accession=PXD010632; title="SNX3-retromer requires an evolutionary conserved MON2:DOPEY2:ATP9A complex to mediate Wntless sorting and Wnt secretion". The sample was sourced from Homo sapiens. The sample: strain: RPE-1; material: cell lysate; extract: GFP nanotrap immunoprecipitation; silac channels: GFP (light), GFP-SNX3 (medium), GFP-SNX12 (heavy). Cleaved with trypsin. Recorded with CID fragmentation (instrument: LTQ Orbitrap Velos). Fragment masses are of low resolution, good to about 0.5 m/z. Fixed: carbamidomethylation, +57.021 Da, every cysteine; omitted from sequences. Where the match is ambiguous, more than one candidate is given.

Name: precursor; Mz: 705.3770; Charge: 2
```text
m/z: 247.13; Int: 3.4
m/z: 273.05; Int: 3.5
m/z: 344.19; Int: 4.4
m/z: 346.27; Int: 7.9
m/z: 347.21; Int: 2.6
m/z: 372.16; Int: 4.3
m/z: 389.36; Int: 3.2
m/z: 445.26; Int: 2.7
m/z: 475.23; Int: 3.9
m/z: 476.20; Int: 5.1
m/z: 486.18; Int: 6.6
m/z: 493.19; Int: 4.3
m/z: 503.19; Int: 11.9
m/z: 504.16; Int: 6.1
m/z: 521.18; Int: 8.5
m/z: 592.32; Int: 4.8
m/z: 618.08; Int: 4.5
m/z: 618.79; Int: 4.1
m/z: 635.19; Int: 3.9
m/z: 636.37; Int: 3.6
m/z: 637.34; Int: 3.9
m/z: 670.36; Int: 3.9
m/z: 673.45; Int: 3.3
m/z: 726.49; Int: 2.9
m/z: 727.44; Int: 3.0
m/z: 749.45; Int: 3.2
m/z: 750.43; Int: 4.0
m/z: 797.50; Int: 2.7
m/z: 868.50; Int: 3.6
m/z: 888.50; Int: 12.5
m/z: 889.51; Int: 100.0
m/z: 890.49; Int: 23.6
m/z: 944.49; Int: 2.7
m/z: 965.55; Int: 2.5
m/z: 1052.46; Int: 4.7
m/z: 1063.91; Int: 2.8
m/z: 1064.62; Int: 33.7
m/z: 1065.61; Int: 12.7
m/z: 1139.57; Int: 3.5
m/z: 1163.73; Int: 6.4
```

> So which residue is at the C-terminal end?
Arginine, R.

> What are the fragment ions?
445.26 is y(3) | 493.19 is a(5) | 503.19 is b(5)-H2O | 521.18 is b(5) | 592.32 is y(4) | 889.51 is y(7) | 890.49 is y(7) 13C | 965.55 is b(9) | 1052.46 is y(8) | 1139.57 is y(9)

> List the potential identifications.
GVNSYPSLFIFR(+10) 0.99